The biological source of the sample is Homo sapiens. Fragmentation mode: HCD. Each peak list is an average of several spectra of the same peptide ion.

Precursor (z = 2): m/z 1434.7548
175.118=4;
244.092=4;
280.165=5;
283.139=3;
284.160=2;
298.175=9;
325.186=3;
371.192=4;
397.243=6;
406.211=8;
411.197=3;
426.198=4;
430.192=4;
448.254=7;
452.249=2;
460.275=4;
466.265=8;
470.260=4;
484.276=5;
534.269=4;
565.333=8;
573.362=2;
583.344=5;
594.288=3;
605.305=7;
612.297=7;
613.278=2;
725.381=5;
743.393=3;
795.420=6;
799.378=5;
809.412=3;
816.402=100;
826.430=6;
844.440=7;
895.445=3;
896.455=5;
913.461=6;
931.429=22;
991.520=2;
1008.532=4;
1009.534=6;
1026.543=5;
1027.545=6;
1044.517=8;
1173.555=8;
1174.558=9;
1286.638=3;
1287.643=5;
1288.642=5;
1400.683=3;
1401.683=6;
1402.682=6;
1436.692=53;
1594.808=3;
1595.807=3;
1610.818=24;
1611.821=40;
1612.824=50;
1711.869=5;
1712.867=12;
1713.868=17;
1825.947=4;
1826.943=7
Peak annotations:
y3 +C(cam)VK	406.21
y4 +Q	534.27
y5 +A	605.31
y7 +PN	816.40
y8 +D	931.43
y10 +EI	1173.56
y11 +L	1286.64
y12 +N	1400.68
y14 +PL	1610.82
y15 +T	1711.87
b8	844.44
y7-NH3	799.38
b3-H2O	298.18
b4-H2O	397.24
b5-H2O	484.28
b6-H2O	583.34
b8-H2O	826.43
b9-H2O	913.46
b10-H2O	1026.54
int NE	244.09
int PNA	283.14
int PLN	325.19
int PNAQ	411.20
int SVNE	430.19
int LNLE	470.26
b10-H2O 13C	1027.55
y10 13C	1174.56
y11 13C	1287.64
y11 13C2	1288.64
y14 13C	1611.82
y14 13C2	1612.82
Sequence: ITTVSVNESLLTPLNLEIDPNAQC(cam)VK
Estimated probability: 0.90
Molecular formula: C124H210N32O43S
Calculated monoisotopic mass: 2867.4950 Da
Share of listed intensity explained: 63%
Bond coverage: 11 of 25
Order not fixed by the main ion series: I1-E8, S9-L11, P13-L14, E17-I18, P20-N21, C24-K26